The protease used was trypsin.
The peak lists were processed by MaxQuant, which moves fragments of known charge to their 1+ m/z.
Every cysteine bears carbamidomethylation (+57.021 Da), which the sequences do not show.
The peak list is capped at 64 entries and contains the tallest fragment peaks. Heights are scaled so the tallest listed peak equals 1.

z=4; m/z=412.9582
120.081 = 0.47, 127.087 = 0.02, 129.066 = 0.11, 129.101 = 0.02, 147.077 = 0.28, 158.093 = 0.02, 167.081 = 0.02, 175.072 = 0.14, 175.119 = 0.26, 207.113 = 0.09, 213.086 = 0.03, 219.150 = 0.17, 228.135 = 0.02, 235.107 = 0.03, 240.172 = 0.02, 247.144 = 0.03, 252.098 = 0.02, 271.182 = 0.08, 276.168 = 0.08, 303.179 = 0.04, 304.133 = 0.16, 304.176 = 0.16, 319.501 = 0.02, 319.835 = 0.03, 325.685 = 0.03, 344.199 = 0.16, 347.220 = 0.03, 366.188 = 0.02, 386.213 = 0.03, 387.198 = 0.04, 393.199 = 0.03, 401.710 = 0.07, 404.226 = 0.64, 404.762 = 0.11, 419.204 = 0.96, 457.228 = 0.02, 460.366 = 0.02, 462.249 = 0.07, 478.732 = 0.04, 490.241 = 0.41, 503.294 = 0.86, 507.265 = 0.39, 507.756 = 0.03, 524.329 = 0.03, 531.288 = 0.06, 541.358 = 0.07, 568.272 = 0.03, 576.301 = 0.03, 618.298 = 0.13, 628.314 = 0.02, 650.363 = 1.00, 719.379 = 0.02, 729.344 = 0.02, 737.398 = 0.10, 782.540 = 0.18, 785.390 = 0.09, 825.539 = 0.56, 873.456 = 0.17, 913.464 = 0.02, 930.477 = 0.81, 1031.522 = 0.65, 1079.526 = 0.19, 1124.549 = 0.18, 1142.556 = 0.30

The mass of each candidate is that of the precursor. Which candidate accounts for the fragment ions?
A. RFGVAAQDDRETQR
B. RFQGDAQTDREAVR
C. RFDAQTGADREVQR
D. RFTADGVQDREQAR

Answer: C
b and y ions matched to peaks: 4 for A, 2 for B, 13 for C and 2 for D.

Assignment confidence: 99%
Peaks accounted for:
y1: 175.119
y2: 303.179
y4: 531.288
y5++: 344.199
y6++: 401.710
y7: 873.456
y8: 930.477
y9: 1031.522
y10+++: 387.198
b2: 304.176
b3: 419.204
b4: 490.241
b5: 618.298
y1-NH3: 158.093
y6-NH3: 785.390
y6-NH3++: 393.199
y8-NH3++: 457.228
y9-H2O++: 507.265
y9-NH3++: 507.756
y10-NH3: 1142.556
b13-NH3++: 729.344
a4: 462.249
int. GA: 129.066
int. VQ: 228.135
imm(F): 120.081